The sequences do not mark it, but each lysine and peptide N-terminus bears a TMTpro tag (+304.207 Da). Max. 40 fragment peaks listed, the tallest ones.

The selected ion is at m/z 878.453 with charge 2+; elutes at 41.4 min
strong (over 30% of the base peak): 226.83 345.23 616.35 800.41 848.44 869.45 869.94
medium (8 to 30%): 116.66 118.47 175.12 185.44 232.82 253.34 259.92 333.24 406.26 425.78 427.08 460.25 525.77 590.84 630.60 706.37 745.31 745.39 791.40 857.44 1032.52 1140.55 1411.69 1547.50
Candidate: TAGGDYVGDRDLGR (99%)
Theoretical neutral mass: 1754.8872 Da
Explained intensity: 42%
Cleavages seen: 6 of 13
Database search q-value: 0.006
From protein: Maltoporin (lamB, Q6MNL8)
Residues: 372-385
Taxon: Bdellovibrio bacteriovorus
Annotated peaks:
| m/z | ion |
|---|---|
| 175.12 | y1 |
| 345.23 | y3 |
| 406.26 | b1 |
| 460.25 | y4 |
| 525.77 | y9²⁺ |
| 616.35 | y5 |
| 706.37 | b5 |
| 791.40 | b13²⁺ |
| 869.94 | precursor-NH3²⁺ |
| 1032.52 | y9-H2O |
| 1140.55 | b9 |
| 1411.69 | b11 |

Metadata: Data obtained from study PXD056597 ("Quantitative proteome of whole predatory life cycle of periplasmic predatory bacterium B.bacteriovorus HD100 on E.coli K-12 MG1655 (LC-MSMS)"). The specimen is from Bdellovibrio bacteriovorus HD100. Sample conditions: strain: HD100 and K-12 MG1655; material: cell pellet; genotype: wild type; medium: Ca/HEPES buffer. Proteins were digested with trypsin. The instrument was Orbitrap Fusion Lumos.